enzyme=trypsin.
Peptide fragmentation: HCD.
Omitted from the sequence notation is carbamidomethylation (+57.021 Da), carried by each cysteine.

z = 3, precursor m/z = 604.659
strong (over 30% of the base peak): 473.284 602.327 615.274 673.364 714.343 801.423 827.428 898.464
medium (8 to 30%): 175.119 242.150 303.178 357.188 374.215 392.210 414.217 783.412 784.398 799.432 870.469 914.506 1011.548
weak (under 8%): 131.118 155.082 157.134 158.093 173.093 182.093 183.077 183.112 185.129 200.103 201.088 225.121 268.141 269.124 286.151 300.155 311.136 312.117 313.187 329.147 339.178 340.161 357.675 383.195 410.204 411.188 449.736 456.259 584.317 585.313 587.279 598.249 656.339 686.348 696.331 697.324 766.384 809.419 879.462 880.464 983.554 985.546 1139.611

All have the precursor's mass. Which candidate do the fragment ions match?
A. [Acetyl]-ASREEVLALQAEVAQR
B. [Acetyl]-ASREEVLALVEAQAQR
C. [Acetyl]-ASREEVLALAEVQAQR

Which one? A, [Acetyl]-ASREEVLALQAEVAQR.

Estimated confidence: 99%
Fragment ions: 157.13 (LA-CO internal), 158.09 (y1-NH3), 173.09 (a2), 175.12 (y1), 183.08 (b2-H2O), 185.13 (LA internal), 200.10 (QA internal), 201.09 (b2), 242.15 (LQ internal), 286.15 (y2-NH3), 300.16 (AEV internal), 303.18 (y2), 311.14 (QAE-H2O internal), 313.19 (ALQ internal), 329.15 (QAE internal), 339.18 (b3-H2O), 340.16 (b3-NH3), 357.19 (b3), 357.68 (b6²⁺), 374.22 (y3), 392.21 (y7-H2O²⁺), 414.22 (b7²⁺), 449.74 (b8²⁺), 456.26 (y4-NH3), 473.28 (y4), 584.32 (y5-H2O), 587.28 (a5), 598.25 (b5-NH3), 602.33 (y5), 615.27 (b5), 656.34 (y6-NH3), 673.36 (y6), 686.35 (a6), 696.33 (b6-H2O), 714.34 (b6), 783.41 (y7-H2O), 784.40 (y7-NH3), 799.43 (a7), 801.42 (y7), 809.42 (b7-H2O), 827.43 (b7), 870.47 (a8), 898.46 (b8), 914.51 (y8), 983.55 (a9), 985.55 (y9), 1011.55 (b9), 1139.61 (b10)